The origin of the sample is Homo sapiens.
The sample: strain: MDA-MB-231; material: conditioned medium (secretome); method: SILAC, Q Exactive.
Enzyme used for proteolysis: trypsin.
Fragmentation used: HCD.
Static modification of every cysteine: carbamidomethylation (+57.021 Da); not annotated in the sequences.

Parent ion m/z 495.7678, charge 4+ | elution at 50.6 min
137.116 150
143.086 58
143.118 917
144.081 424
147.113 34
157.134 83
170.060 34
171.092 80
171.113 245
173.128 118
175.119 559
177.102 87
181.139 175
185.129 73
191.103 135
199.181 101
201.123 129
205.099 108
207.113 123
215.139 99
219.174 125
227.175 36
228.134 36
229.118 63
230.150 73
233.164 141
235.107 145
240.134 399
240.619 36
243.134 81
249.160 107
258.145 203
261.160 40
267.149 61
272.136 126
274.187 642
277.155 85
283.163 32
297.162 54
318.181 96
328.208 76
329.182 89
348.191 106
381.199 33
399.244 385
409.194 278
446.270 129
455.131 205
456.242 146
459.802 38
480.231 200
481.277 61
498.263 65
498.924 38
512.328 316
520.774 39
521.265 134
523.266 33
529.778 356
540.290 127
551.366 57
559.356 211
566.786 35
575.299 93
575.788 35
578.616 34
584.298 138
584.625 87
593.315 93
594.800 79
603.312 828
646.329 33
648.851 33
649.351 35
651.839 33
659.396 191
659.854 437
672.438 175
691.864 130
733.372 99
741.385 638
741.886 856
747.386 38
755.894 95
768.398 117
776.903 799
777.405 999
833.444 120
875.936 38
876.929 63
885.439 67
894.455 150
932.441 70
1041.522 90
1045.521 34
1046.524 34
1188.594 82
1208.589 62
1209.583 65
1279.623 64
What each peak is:
- 143.118: a2
- 157.134: int. IA-CO
- 171.113: b2
- 173.128: int. SI-CO
- 175.119: y1
- 185.129: int. IA
- 201.123: int. SI
- 207.113: int. AY-CO
- 228.134: b3
- 229.118: int. EV
- 233.164: int. LF-CO
- 235.107: int. AY
- 240.134: int. GSI-H2O
- 249.160: int. YL-CO
- 258.145: int. GSI
- 261.160: int. LF
- 274.187: y2
- 277.155: int. YL
- 329.182: int. GSIA
- 348.191: int. IAY
- 456.242: y7(2+)
- 481.277: b6-H2O
- 520.774: y8-H2O(2+)
- 521.265: y8-NH3(2+)
- 523.266: y4-NH3
- 529.778: y8(2+)
- 540.290: y4
- 594.800: y9-NH3(2+)
- 603.312: y9(2+)
- 659.854: y10(2+)
- 741.385: y11(2+)
- 741.886: y11(2+) isotope
- 776.903: y12(2+)
- 777.405: y12(2+) isotope
- 833.444: y13(2+)
- 894.455: y7-NH3
- 1041.522: y8-NH3
- 1188.594: y9-NH3
Interpretation: AVGSIAYLFFTNRHEVR
How sure: 99%
Also possible: n/a
PTMs: none
Elemental formula: C91H138N26O24
Mass error: +2.2 ppm
Cleavages seen: 12 of 16
Protein's organism: Homo sapiens
Measured neutral mass: 1979.042 Da